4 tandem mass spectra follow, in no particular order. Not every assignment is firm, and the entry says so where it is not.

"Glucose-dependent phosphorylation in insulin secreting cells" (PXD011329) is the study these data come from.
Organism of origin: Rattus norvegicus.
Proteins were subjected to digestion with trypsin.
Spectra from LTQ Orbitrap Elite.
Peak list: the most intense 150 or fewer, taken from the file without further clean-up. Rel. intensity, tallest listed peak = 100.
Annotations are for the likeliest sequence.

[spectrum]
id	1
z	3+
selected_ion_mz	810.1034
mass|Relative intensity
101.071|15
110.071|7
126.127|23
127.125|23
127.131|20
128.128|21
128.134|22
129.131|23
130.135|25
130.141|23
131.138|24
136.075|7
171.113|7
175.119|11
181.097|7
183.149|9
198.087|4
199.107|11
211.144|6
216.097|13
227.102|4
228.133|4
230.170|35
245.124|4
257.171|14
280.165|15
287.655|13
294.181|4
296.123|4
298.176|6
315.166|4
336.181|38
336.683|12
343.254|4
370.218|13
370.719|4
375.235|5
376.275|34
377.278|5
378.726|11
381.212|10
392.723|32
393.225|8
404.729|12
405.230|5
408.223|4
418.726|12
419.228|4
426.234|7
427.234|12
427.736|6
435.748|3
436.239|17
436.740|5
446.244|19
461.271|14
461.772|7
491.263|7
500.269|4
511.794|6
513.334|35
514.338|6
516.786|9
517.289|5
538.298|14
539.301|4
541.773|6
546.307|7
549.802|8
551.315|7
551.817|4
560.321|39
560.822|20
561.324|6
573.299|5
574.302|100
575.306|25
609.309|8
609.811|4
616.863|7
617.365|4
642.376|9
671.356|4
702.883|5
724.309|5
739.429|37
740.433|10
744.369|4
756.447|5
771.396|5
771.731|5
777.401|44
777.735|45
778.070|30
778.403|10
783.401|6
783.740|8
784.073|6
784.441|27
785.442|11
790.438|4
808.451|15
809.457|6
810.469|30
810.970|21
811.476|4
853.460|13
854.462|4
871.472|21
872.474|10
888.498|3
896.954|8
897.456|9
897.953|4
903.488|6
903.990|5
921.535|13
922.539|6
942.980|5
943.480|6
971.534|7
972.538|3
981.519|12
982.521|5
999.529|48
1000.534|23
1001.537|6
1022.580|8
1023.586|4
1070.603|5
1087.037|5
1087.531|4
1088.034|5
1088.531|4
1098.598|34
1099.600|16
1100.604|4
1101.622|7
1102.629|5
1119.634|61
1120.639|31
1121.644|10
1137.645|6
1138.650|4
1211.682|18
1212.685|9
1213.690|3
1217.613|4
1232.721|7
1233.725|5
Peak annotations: 376.275 is y1; 513.334 is y2; 257.171 is y2^2+; 642.376 is y3; 739.429 is y4; 370.218 is y4^2+; 1217.613 is y8; 609.309 is y8^2+; 446.244 is b2; 574.302 is b3; 671.356 is b4; 784.441 is b5; 871.472 is b6; 999.529 is b7; 1098.598 is b8; 1211.682 is b9; 808.451 is y5-H3PO4; 404.729 is y5-H3PO4^2+; 921.535 is y6-H3PO4; 461.271 is y6-H3PO4^2+; 1022.580 is y7-H3PO4; 511.794 is y7-H3PO4^2+; 1119.634 is y8-H3PO4; 560.321 is y8-H3PO4^2+; 1232.721 is y9-H3PO4; 616.863 is y9-H3PO4^2+; 853.460 is b6-H2O; 981.519 is b7-H2O; 546.307 is a3; 756.447 is a5; 971.534 is a7; 1070.603 is a8; 171.113 is internal PT-CO; 181.097 is internal PT-H2O; 183.149 is internal PL-CO; 198.087 is internal SQ-H2O; 199.107 is internal PT; 211.144 is internal PL; 216.097 is internal SQ; 227.102 is internal PE; 228.133 is internal QV; 280.165 is internal PLS-H2O; 298.176 is internal PLS; 315.166 is internal SQV; 426.234 is internal QPLS; 101.071 is imm. Q; 110.071 is imm. H; 230.170 is tag ion; 126.127 is tag reporter; 127.125 is tag reporter; 127.131 is tag reporter; 128.128 is tag reporter; 128.134 is tag reporter; 129.131 is tag reporter; 130.135 is tag reporter; 130.141 is tag reporter; 131.138 is tag reporter; 370.719 is y4^2+ isotope; 377.278 is y1 isotope; 405.230 is y5-H3PO4^2+ isotope; 461.772 is y6-H3PO4^2+ isotope; 514.338 is y2 isotope; 560.822 is y8-H3PO4^2+ isotope; 561.324 is y8-H3PO4^2+ 2nd isotope; 575.306 is b3 isotope; 609.811 is y8^2+ isotope; 617.365 is y9-H3PO4^2+ isotope; 740.433 is y4 isotope; 785.442 is b5 isotope; 809.457 is y5-H3PO4 isotope; 854.462 is b6-H2O isotope; 872.474 is b6 isotope; 922.539 is y6-H3PO4 isotope; 972.538 is a7 isotope; 982.521 is b7-H2O isotope; 1000.534 is b7 isotope; 1001.537 is b7 2nd isotope; 1023.586 is y7-H3PO4 isotope; 1099.600 is b8 isotope; 1100.604 is b8 2nd isotope; 1120.639 is y8-H3PO4 isotope; 1121.644 is y8-H3PO4 2nd isotope; 1212.685 is b9 isotope; 1213.690 is b9 2nd isotope; 1233.725 is y9-H3PO4 isotope
Leading candidate: (tmt)-SEQPLSQVLPTLS(ph)PEHK(tmt)
Match probability: 0.99
Calculated mass: 2427.2816 Da; Precursor mass error: +2.8 ppm; Backbone bonds with an ion: 12 of 16; Residues whose order the peaks leave open: S1-E2, P10-S13

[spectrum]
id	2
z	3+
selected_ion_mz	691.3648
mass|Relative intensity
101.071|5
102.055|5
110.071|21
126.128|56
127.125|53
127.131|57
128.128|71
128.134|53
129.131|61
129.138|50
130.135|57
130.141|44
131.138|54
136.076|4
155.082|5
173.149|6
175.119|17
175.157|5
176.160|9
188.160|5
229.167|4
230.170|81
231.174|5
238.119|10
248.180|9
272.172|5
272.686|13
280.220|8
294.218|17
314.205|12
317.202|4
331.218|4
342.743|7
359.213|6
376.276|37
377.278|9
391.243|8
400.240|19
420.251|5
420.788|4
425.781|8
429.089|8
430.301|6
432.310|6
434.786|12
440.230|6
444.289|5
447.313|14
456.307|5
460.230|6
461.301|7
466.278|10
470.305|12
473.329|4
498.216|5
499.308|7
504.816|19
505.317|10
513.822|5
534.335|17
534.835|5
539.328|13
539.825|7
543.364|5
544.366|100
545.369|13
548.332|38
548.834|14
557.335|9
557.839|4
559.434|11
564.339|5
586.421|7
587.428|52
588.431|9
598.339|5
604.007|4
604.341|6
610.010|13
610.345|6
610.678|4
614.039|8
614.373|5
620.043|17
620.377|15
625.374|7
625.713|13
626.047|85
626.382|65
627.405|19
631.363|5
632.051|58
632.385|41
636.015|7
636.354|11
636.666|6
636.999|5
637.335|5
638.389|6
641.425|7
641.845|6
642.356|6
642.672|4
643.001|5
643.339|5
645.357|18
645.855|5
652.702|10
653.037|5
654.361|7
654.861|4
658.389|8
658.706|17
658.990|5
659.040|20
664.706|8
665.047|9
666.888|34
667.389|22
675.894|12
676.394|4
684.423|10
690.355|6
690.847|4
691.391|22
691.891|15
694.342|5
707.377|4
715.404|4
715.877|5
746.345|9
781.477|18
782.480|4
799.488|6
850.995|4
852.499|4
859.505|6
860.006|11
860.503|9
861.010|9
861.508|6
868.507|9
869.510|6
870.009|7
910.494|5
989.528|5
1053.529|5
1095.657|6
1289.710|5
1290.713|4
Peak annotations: 376.276 is y1; 447.313 is y2; 544.366 is y3; 272.686 is y3^2+; 440.230 is y6^2+; 587.428 is b1; 294.218 is b1^2+; 342.743 is b2^2+; 434.786 is b4^2+; 470.305 is b5^2+; 627.405 is y4-H3PO4; 314.205 is y4-H3PO4^2+; 684.423 is y5-H3PO4; 781.477 is y6-H3PO4; 391.243 is y6-H3PO4^2+; 868.507 is y7-H3PO4; 694.342 is y12-H3PO4^2+; 425.781 is b4-H2O^2+; 461.301 is b5-H2O^2+; 504.816 is b6-H3PO4^2+; 1095.657 is b7-H3PO4; 548.332 is b7-H3PO4^2+; 625.374 is b9-H3PO4^2+; 715.877 is b10-H3PO4^2+; 559.434 is a1; 658.706 is p-H3PO4^3+; 230.170 is tag ion; 126.128 is tag reporter; 127.125 is tag reporter; 127.131 is tag reporter; 128.128 is tag reporter; 128.134 is tag reporter; 129.131 is tag reporter; 129.138 is tag reporter; 130.135 is tag reporter; 130.141 is tag reporter; 131.138 is tag reporter; 231.174 is tag ion isotope; 377.278 is y1 isotope; 505.317 is b6-H3PO4^2+ isotope; 545.369 is y3 isotope; 548.834 is b7-H3PO4^2+ isotope; 588.431 is b1 isotope; 659.040 is p-H3PO4^3+ isotope; 782.480 is y6-H3PO4 isotope; 869.510 is y7-H3PO4 isotope
Leading candidate: (tmt)-K(tmt)PPSAS(ph)SPGT(ph)PAK(tmt)
Match probability: 0.70
Other possibilities: (tmt)-K(tmt)PPS(ph)ASSPGT(ph)PAK(tmt) 0.20; (tmt)-K(tmt)PPSASS(ph)PGT(ph)PAK(tmt) 0.10
Too few site-determining ions to place the modification firmly.

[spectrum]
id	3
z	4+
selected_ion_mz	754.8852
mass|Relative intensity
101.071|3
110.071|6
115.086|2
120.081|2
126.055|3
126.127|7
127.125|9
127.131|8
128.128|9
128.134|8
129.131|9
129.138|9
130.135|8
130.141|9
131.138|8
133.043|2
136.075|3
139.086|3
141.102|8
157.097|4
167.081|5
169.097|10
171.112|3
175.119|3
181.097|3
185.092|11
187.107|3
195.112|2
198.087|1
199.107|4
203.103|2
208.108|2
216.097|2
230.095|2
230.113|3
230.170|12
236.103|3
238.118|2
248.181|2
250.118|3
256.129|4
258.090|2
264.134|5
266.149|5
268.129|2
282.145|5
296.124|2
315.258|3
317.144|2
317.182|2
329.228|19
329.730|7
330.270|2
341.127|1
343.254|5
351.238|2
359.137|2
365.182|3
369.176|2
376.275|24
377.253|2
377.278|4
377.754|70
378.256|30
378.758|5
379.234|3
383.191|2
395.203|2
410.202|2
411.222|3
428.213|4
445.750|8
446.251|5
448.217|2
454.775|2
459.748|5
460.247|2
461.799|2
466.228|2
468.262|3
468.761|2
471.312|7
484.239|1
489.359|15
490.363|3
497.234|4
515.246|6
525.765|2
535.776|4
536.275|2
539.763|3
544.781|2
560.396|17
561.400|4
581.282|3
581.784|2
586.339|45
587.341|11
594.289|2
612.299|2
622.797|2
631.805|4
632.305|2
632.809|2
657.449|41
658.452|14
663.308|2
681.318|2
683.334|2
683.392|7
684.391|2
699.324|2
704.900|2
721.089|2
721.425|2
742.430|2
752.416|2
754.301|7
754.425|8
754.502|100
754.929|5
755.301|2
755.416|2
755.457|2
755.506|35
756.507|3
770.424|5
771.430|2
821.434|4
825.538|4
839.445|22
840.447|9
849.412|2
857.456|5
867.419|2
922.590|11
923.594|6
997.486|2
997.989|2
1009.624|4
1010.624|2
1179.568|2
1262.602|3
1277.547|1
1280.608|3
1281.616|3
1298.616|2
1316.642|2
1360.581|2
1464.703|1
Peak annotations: 376.275 is y1; 489.359 is y2; 560.396 is y3; 657.449 is y4; 329.228 is y4^2+; 377.754 is y5^2+; 825.538 is y6; 922.590 is y7; 461.799 is y7^2+; 1009.624 is y8; 343.254 is b1; 471.312 is b2; 586.339 is b3; 683.392 is b4; 770.424 is b5; 857.456 is b6; 1316.642 is b10; 752.416 is b5-H2O; 839.445 is b6-H2O; 1298.616 is b10-H2O; 315.258 is a1; 742.430 is a5; 141.102 is internal PA-CO; 157.097 is internal PS-CO; 167.081 is internal PS-H2O; 169.097 is internal PA; 171.112 is internal TP-CO; 181.097 is internal TP-H2O; 185.092 is internal PS; 195.112 is internal PP; 198.087 is internal QS-H2O; 199.107 is internal TP; 203.103 is internal TT; 216.097 is internal QS; 230.095 is internal PC(cam)-CO; 230.113 is internal TQ; 238.118 is internal SPA-H2O; 256.129 is internal SPA; 258.090 is internal PC(cam); 266.149 is internal PAP; 317.144 is internal TQS; 341.127 is internal PC(cam)T-H2O; 359.137 is internal PC(cam)T; 369.176 is internal PSSP; 379.234 is internal PPAI; 428.213 is internal PTTQ; 515.246 is internal PTTQS; 612.299 is internal PTTQSP; 101.071 is imm. Q; 133.043 is imm. C(cam); 230.170 is tag ion; 126.127 is tag reporter; 127.125 is tag reporter; 127.131 is tag reporter; 128.128 is tag reporter; 128.134 is tag reporter; 129.131 is tag reporter; 129.138 is tag reporter; 130.135 is tag reporter; 130.141 is tag reporter; 131.138 is tag reporter; 329.730 is y4^2+ isotope; 377.278 is y1 isotope; 378.256 is y5^2+ isotope; 378.758 is y5^2+ 2nd isotope; 490.363 is y2 isotope; 561.400 is y3 isotope; 587.341 is b3 isotope; 658.452 is y4 isotope; 684.391 is b4 isotope; 771.430 is b5 isotope; 840.447 is b6-H2O isotope; 923.594 is y7 isotope; 1010.624 is y8 isotope
Leading candidate: (tmt)-IQDPSSPC(cam)TTPS(ph)PTTQSPAPPAIK(tmt)
Match probability: 0.70
Other possibilities: (tmt)-IQDPSSPC(cam)TT(ph)PSPTTQSPAPPAIK(tmt) 0.10; (tmt)-IQDPSSPC(cam)TTPSPT(ph)TQSPAPPAIK(tmt) 0.05; (tmt)-IQDPSSPC(cam)TTPSPTT(ph)QSPAPPAIK(tmt) 0.05
Too few site-determining ions to place the modification firmly.

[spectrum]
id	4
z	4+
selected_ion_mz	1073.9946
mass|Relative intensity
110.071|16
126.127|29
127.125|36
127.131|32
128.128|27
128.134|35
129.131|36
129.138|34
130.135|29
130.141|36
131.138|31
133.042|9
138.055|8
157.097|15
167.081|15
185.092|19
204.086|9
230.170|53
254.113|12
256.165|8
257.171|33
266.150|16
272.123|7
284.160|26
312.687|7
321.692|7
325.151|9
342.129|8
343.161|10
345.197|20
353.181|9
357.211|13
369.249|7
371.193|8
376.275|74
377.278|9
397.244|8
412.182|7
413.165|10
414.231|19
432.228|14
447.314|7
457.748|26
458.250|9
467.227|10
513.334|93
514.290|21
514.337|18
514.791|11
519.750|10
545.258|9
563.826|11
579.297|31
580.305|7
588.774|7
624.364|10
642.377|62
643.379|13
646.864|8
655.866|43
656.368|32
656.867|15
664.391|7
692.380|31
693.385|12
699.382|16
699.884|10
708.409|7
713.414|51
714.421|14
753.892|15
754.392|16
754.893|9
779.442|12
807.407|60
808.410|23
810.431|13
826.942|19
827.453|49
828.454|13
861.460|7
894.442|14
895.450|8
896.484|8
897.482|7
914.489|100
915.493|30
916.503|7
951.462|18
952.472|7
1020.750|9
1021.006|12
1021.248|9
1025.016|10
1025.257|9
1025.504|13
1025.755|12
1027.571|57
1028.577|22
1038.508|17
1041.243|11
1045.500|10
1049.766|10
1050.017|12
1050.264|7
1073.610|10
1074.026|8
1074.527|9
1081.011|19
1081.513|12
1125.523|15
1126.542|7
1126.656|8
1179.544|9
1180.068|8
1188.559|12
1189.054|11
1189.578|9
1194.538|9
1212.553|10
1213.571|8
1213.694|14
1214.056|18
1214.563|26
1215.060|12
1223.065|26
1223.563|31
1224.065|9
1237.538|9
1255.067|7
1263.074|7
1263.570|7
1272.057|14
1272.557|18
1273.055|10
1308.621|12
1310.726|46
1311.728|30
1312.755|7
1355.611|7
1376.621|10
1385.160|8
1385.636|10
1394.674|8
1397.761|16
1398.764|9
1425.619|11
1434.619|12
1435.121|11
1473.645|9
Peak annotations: 376.275 is y1; 513.334 is y2; 257.171 is y2^2+; 642.377 is y3; 321.692 is y3^2+; 713.414 is y4; 357.211 is y4^2+; 827.453 is y5; 414.231 is y5^2+; 914.489 is y6; 457.748 is y6^2+; 1027.571 is y7; 514.290 is y7^2+; 563.826 is y8^2+; 1310.726 is y10; 655.866 is y10^2+; 1397.761 is y11; 699.382 is y11^2+; 826.942 is y14^2+; 345.197 is b1; 432.228 is b2; 579.297 is b3; 692.380 is b4; 807.407 is b5; 894.442 is b6; 951.462 is b7; 1125.523 is b9; 1212.553 is b10; 1473.645 is b12; 1237.538 is b19^2+; 624.364 is y3-H2O; 312.687 is y3-H2O^2+; 810.431 is y5-NH3; 896.484 is y6-H2O; 646.864 is y10-H2O^2+; 861.460 is y15-H3PO4^2+; 1194.538 is b10-H2O; 1081.011 is b17-H3PO4^2+; 1188.559 is b19-H3PO4^2+; 1272.057 is b20-H3PO4^2+; 664.391 is a4; 157.097 is internal PS-CO; 167.081 is internal PS-H2O; 185.092 is internal PS; 254.113 is internal SPS-H2O; 266.150 is internal PSV-H2O; 272.123 is internal SPS; 284.160 is internal PSV; 343.161 is internal PSAS; 371.193 is internal SPSV; 397.244 is internal PSVL; 110.071 is imm. H; 133.042 is imm. C(cam); 230.170 is tag ion; 126.127 is tag reporter; 127.125 is tag reporter; 127.131 is tag reporter; 128.128 is tag reporter; 128.134 is tag reporter; 129.131 is tag reporter; 129.138 is tag reporter; 130.135 is tag reporter; 130.141 is tag reporter; 131.138 is tag reporter; 377.278 is y1 isotope; 458.250 is y6^2+ isotope; 514.337 is y2 isotope; 514.791 is y7^2+ isotope; 580.305 is b3 isotope; 643.379 is y3 isotope; 656.368 is y10^2+ isotope; 656.867 is y10^2+ 2nd isotope; 693.385 is b4 isotope; 699.884 is y11^2+ isotope; 714.421 is y4 isotope; 808.410 is b5 isotope; 828.454 is y5 isotope; 895.450 is b6 isotope; 897.482 is y6-H2O isotope; 915.493 is y6 isotope; 916.503 is y6 2nd isotope; 952.472 is b7 isotope; 1028.577 is y7 isotope; 1081.513 is b17-H3PO4^2+ isotope; 1189.054 is b19-H3PO4^2+ isotope; 1272.557 is b20-H3PO4^2+ isotope; 1273.055 is b20-H3PO4^2+ 2nd isotope; 1311.728 is y10 isotope; 1398.764 is y11 isotope
Leading candidate: (tmt)-DSFIDSGSSSC(cam)TSS(ph)SSK(tmt)TNS(ph)PSASPSVLSNAEHK(tmt)
Match probability: 0.20
Other possibilities: (tmt)-DSFIDSGSSSC(cam)TSSS(ph)SK(tmt)TNS(ph)PSASPSVLSNAEHK(tmt) 0.20; (tmt)-DSFIDSGSSSC(cam)TS(ph)SSSK(tmt)TNS(ph)PSASPSVLSNAEHK(tmt) 0.20; (tmt)-DSFIDSGSSSC(cam)TSSSS(ph)K(tmt)TNS(ph)PSASPSVLSNAEHK(tmt) 0.20; another sequence or form 0.20
Too few site-determining ions to place the modification firmly.